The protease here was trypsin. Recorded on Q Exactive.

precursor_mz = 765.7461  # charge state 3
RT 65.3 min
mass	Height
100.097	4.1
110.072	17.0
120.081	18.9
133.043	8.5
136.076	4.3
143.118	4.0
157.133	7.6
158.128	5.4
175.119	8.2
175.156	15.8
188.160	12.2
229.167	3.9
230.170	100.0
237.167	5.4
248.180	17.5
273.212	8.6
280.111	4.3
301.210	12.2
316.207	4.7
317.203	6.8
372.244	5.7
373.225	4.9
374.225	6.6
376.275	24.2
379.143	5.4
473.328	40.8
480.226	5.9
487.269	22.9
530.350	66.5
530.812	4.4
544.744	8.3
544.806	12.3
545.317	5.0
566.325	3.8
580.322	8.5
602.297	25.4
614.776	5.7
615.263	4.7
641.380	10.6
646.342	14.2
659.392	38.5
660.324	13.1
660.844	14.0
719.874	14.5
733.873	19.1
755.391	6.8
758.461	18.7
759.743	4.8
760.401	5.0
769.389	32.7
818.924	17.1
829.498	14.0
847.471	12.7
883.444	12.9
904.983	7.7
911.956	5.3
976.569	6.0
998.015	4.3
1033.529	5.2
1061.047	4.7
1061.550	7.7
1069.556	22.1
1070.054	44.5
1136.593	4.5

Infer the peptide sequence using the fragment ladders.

A neutral mass of 2294.216 Da follows from the precursor at m/z 765.7461 with charge 3+.

The y series goes from the C-terminus, and its starting value is water plus a proton (19.018):
y1 376.275: +357.257 = K(+229.16)
y2 473.328: +97.053 = P
y3 530.350: +57.022 = G
y4 659.392: +129.042 = E
y5 758.461: +99.069 = V
y6 829.498: +71.037 = A
y7 976.569: +147.071 = F
y8 1136.593: +160.024 = C(+57.02)
MH+ - last y ion: 1158.63 = an unassigned stretch

The b ladder begins at 1.007 (a proton) and is read from the N-terminus:
b1 301.210: +300.203 = A with the terminal +229.16
b2 372.244: +71.034 = A
b3 487.269: +115.025 = D
b4 602.297: +115.028 = D

b 602.297 plus y 1136.593 differs from the neutral mass plus two protons by 557.34 = an unassigned stretch

These singly charged ions give only part of the sequence: [+229.1629]-AADD[557.34]C[+57.0215]FAVEGPK[+229.1629].

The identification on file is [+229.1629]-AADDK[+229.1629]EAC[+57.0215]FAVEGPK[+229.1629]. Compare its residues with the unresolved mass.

557.34 = K[+229.1629]EA (calculated 557.338)
Its calculated mass is 2294.219 Da, and the precursor gives 2294.216.

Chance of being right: 99%
Fragment annotation:
376.28: y1
473.33: y2
237.17: y2(2+)
530.35: y3
659.39: y4
758.46: y5
829.50: y6
976.57: y7
1136.59: y8
847.47: y11(2+)
904.98: y12(2+)
998.02: y14(2+)
301.21: b1
372.24: b2
487.27: b3
602.30: b4
544.81: b6(2+)
580.32: b7(2+)
733.87: b9(2+)
769.39: b10(2+)
818.92: b11(2+)
883.44: b12(2+)
911.96: b13(2+)
641.38: y4-H2O
273.21: a1
759.74: p-H2O(3+)
379.14: internal AC[+57.0215]F
120.08: immonium F
133.04: immonium C(cam)
230.17: intact tag